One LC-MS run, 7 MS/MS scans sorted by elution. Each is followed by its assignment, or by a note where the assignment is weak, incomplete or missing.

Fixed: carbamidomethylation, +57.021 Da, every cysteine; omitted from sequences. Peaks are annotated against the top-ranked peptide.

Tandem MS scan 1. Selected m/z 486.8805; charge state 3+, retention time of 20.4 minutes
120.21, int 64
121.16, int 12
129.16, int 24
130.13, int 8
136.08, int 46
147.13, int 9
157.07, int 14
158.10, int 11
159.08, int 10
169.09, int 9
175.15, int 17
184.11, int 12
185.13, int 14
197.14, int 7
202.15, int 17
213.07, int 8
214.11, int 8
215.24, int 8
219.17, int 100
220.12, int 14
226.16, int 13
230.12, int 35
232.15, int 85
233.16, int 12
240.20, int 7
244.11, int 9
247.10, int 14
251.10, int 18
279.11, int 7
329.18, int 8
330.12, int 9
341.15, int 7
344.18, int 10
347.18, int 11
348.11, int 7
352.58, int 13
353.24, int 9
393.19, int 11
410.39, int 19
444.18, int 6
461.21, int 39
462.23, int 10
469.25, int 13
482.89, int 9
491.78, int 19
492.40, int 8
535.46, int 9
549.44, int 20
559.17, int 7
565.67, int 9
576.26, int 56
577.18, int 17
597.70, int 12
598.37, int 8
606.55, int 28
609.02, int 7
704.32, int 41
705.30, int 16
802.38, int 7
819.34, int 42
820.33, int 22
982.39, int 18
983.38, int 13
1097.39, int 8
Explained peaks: no ion series assigned
Interpretation: no confident match

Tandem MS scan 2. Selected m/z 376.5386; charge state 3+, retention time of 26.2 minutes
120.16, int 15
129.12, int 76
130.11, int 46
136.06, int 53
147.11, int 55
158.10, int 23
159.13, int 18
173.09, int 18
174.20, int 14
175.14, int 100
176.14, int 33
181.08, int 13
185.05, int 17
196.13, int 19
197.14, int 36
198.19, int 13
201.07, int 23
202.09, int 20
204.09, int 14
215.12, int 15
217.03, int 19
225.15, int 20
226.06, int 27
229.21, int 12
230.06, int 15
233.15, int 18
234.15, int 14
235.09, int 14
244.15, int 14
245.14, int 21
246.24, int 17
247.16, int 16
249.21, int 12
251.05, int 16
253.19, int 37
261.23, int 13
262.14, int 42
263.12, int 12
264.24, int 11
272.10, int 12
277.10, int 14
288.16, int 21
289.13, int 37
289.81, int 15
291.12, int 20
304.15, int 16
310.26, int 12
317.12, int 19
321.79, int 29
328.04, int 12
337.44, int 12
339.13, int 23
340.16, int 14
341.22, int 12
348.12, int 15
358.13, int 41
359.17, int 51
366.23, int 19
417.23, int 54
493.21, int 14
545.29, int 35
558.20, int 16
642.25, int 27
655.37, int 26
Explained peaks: 175.14: y1, 417.23: y3, 545.29: y4, 321.79: y5++, 642.25: y5, 339.13: b3-H2O, 304.15: y2
Interpretation: QLDEPKLER - highly likely
Molecular formula: C48H82N14O17
Monoisotopic mass: 1126.5982 Da
Error: -3.8 ppm
Protein: Eukaryotic translation initiation factor 4B (EIF4B, P23588)

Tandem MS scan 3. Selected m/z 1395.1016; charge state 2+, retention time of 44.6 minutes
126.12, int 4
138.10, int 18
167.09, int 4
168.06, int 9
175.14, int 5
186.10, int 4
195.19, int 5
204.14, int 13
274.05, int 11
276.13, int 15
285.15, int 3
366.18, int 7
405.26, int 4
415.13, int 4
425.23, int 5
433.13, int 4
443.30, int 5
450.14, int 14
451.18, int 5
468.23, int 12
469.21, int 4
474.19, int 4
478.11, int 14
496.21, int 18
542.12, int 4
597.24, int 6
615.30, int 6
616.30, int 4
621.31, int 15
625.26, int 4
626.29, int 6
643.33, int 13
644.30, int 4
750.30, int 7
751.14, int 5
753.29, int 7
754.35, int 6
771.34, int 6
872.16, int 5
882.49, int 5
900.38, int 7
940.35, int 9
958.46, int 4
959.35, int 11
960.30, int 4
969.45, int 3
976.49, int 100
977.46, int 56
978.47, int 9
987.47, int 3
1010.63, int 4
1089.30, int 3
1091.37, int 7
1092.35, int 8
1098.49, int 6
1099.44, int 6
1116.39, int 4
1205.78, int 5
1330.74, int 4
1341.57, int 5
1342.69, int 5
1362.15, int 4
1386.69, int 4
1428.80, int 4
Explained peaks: no ion series assigned
Interpretation: none found

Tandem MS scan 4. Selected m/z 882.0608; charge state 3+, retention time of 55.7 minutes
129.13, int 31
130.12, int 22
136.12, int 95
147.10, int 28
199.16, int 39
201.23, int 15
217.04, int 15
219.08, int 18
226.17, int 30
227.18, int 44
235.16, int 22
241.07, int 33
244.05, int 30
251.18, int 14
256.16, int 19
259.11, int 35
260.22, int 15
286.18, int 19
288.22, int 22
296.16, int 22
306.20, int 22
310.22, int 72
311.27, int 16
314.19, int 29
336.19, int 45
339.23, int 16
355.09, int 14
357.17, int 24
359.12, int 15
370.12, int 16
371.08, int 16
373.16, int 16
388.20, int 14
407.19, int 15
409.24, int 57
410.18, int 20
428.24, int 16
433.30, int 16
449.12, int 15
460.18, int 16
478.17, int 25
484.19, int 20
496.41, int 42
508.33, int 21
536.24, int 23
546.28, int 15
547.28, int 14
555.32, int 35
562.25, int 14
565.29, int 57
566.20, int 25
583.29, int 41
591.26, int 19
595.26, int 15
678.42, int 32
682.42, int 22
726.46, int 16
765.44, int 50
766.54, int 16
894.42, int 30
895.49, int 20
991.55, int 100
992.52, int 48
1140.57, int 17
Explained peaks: 991.55: y9, 136.12: imm Y, 310.22: y2, 409.24: y3, 565.29: y5, 765.44: y7, 992.52: y9 M+1, 496.41: y9++, 678.42: y6, 129.13: y1-H2O, 894.42: b9 or y8, 147.10: y1, 566.20: y5 M+1, 478.17: b5, 682.42: y12++, 306.20: b3, 288.22: b3-H2O, 508.33: y4, 410.18: y3 M+1, 591.26: b6, 460.18: b5-H2O, 766.54: y7 M+1
Interpretation: AAYGDLSSEEEEENEPESLGVVYK - almost certain
Molecular formula: C113H170N26O47
Monoisotopic mass: 2643.1712 Da
Error: -4.0 ppm
Protein: E3 ubiquitin-protein ligase RNF113A (RNF113A, O15541)

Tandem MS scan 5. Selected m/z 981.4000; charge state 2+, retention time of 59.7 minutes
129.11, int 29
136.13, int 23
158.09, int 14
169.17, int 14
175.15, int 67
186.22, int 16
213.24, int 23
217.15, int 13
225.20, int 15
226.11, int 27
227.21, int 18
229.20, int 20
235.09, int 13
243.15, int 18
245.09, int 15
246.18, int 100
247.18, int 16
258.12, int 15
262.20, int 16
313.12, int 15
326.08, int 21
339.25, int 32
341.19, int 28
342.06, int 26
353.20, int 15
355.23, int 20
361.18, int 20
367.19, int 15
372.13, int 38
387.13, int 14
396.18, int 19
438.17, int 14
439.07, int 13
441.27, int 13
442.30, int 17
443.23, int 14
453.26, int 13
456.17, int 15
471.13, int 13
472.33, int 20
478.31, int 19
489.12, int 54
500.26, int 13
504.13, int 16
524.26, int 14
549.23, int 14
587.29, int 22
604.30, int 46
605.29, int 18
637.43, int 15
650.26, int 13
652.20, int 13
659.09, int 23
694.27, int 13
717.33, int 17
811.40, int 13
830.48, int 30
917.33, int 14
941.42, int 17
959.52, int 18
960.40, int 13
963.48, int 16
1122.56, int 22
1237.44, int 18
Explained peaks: no ion series assigned
Interpretation: unidentified

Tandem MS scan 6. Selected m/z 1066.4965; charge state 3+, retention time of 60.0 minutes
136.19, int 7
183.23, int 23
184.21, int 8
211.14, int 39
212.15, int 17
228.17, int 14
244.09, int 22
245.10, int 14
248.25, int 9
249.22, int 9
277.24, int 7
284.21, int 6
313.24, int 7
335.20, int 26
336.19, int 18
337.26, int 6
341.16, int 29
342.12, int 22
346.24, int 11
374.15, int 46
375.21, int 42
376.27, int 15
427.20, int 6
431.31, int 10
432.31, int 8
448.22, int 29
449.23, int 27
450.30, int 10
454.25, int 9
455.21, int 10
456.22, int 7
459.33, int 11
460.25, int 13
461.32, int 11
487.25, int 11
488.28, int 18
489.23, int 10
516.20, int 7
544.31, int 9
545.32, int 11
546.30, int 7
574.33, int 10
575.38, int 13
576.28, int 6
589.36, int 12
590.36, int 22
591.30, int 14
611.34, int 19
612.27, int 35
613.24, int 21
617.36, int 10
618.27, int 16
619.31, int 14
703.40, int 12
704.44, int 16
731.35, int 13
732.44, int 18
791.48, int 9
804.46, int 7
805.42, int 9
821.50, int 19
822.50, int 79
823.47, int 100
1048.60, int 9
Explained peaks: no ion series assigned
Interpretation: unidentified

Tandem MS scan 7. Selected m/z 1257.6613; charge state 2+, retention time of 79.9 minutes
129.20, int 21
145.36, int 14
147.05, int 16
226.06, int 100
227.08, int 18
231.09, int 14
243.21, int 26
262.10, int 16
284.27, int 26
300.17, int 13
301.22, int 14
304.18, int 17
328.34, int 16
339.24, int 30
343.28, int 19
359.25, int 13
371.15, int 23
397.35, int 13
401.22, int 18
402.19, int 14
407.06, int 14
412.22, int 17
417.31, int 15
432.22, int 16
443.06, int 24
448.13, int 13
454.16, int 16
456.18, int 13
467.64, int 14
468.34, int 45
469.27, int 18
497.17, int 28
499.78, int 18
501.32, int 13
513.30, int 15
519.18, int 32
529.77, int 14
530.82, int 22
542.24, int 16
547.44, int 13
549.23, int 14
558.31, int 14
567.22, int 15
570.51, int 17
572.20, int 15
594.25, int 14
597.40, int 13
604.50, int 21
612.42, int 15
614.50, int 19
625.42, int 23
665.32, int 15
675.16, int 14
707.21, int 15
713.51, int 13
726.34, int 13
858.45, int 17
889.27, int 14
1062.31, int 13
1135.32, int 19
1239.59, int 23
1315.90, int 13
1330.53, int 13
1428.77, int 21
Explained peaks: no ion series assigned
Interpretation: unidentified

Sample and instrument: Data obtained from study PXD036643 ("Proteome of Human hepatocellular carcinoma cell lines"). Source species: Homo sapiens. Protease: trypsin. Instrument and fragmentation method: Q Exactive HF, HCD. Fragment masses are of low resolution, good to about 0.5 m/z.